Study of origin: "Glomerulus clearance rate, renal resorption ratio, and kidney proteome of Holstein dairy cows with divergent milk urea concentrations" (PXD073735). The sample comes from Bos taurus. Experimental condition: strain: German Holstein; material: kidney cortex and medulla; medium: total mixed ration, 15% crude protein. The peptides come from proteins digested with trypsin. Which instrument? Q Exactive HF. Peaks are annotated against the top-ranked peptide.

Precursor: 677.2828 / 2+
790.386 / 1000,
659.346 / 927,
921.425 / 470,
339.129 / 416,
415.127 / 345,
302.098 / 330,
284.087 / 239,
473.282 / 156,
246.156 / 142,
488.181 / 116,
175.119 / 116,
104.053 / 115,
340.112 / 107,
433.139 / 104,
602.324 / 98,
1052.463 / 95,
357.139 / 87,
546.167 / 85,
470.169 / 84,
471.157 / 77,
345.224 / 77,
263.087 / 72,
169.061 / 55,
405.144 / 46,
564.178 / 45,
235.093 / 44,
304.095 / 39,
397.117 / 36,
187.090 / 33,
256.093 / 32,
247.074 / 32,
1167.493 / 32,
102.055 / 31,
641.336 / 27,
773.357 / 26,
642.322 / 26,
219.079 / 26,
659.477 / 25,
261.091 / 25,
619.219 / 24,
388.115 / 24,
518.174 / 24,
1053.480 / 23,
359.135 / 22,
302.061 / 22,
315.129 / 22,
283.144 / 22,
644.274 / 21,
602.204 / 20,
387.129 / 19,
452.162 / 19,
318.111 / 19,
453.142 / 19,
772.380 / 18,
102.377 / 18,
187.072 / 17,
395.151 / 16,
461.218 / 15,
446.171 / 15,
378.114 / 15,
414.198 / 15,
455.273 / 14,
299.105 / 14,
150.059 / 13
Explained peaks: y1 +R (175.119), y2 +A (246.156), y3 +V (345.224), y4 +Q (473.282), y5 +E (602.324), y6 +G (659.346), y7 +M (790.386), y8 +M (921.425), y8^2+ (461.218), y9 +M (1052.463), y10 +D (1167.493), b2 +EG (187.072), b3 +D (302.098), b4 +M (433.139), b5 +M (564.178), y4-H2O (455.273), y6-H2O (641.336), y6-NH3 (642.322), y7-H2O (772.380), y7-NH3 (773.357), b2-H2O (169.061), b3-H2O (284.087), b4-H2O (415.127), b5-H2O (546.167), a1 (102.055), a4 (405.144), int DM-CO (219.079), int MM-CO (235.093), int DM (247.074), int MM (263.087), int GDM (304.095), int GEQ (315.129), int MGE (318.111), int DMM (378.114), int GEQV (414.198), int MGEQ (446.171), imm. M (104.053)
Candidate: EGDMMMGEQVAR
How sure: 99%
Competing matches: none found
Intensity explained: 78%
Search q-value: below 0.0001
Protein: Prostaglandin reductase 1 (PTGR1, Q3SZJ4)
Location: 59-70
Organism: Bos taurus